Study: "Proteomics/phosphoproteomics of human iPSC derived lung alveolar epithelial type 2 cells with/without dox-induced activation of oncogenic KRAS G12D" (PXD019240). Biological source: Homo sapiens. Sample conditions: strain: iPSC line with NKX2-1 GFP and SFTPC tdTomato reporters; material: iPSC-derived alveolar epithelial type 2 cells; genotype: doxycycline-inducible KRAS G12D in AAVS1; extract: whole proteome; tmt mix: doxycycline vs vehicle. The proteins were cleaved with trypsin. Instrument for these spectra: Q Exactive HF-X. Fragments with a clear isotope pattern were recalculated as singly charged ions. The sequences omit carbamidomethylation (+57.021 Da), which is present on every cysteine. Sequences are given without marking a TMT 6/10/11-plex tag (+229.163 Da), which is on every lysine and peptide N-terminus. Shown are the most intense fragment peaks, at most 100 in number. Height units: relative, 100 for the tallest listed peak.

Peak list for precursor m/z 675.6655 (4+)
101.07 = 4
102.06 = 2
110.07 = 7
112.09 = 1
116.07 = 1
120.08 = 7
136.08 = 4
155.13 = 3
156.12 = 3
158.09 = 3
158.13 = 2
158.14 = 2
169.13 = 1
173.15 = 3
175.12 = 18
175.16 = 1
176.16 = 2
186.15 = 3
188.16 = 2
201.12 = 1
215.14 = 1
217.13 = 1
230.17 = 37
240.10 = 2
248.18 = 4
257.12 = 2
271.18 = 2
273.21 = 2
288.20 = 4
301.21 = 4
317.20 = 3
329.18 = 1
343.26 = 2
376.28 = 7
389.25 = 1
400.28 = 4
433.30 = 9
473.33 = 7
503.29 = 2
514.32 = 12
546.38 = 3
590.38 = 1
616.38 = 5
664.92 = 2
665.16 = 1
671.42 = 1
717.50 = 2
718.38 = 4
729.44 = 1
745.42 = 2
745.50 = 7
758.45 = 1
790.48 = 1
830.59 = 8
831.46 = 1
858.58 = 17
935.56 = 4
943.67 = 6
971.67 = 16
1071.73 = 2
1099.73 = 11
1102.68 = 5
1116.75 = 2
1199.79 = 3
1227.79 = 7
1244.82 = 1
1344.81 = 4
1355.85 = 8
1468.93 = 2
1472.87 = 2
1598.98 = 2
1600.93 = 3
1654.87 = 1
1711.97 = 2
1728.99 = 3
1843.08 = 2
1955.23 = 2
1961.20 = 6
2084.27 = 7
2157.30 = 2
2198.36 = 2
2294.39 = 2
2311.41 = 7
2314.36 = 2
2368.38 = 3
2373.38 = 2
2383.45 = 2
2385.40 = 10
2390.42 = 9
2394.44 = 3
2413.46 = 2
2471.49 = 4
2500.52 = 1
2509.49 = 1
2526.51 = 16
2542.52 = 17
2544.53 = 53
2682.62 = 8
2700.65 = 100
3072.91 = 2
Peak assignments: 175.12: y1 +R, 288.20: y2 +L, 389.25: y3 +T, 503.29: y4 +N, 616.38: y5 +L, 745.42: y6 +E, 1102.68: y7 +K, 1344.81: y9 +LE, 1472.87: y10 +Q, 1600.93: y11 +Q, 1728.99: y12 +Q, 2383.45: y16, 317.20: b1 +S, 745.50: b3 +AK, 858.58: b4 +L, 971.67: b5 +I, 1099.73: b6 +Q, 1227.79: b7 +Q, 1355.85: b8 +Q, 1468.93: b9 +L, 1955.23: b11 +EK, 2084.27: b12 +E, 2311.41: b14 +LN, 158.09: y1-17, 271.18: y2-17, 1711.97: y12-17, 790.48: b10-18^2, 2294.39: b14-17, 2394.44: b15-18, 717.50: a3, 830.59: a4, 943.67: a5, 1071.73: a6, 1199.79: a7, 671.42: precursor-17^4, 329.18: int(LNT), 729.44: int(LEKE), 101.07: imm Q, 102.06: imm E, 112.09: imm R-17, 230.17: cleaved tag
Proposed peptide: SAKLIQQQLEKELNTLR
Estimated confidence: 99%
Also possible: none
Modified residues: only the fixed ones
Formula: C111[13C]12H214N29[15N]3O34
Theoretical neutral mass: 2698.6314 Da
Precursor mass error: +0.6 ppm
Intensity explained: 38%
Bonds covered: 15 of 16
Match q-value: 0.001
Stretches of unproven order: A2-K3